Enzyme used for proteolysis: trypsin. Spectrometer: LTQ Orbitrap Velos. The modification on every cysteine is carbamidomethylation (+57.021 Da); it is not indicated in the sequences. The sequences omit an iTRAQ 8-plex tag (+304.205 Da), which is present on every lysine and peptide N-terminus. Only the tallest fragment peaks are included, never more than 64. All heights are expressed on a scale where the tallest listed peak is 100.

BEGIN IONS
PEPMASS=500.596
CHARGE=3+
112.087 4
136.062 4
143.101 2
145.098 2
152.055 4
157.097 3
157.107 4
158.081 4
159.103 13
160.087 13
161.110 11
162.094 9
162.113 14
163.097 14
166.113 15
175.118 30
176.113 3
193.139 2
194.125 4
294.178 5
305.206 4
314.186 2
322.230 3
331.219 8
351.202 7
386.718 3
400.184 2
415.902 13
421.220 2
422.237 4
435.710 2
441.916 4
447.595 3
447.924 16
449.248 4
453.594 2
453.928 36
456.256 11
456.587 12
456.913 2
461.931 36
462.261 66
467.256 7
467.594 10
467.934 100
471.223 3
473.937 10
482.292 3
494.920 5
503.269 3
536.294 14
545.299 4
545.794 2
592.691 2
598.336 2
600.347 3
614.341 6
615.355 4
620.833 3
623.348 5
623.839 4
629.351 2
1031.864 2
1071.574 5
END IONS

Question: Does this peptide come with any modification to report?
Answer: Affirmative: phosphorylation on S3.

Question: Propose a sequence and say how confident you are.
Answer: RGS[Phospho]NAAIDRR
Confidence: very high

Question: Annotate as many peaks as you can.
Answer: immonium R-NH3 112.087, y1-H2O+ 157.107, y2++ 166.113, y1+ 175.118, b3-H3PO4++ 294.178, y2-NH3+ 314.186, y2+ 331.219, y6++ 351.202, b5-H3PO4++ 386.718, b4++ 400.184, b6-H3PO4++ 422.237, b5++ 435.710, internal AIDR 456.256, prec-H3PO4+++ 467.934, b6++ 471.223, prec-NH3+++ 494.920, b8-H3PO4++ 536.294, b9-H3PO4++ 614.341, b8-H3PO4+ 1071.574

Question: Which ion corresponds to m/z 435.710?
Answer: m/z 435.710 is assigned as b5++, that is, the first 5 residues (RGSNA), charge 2+.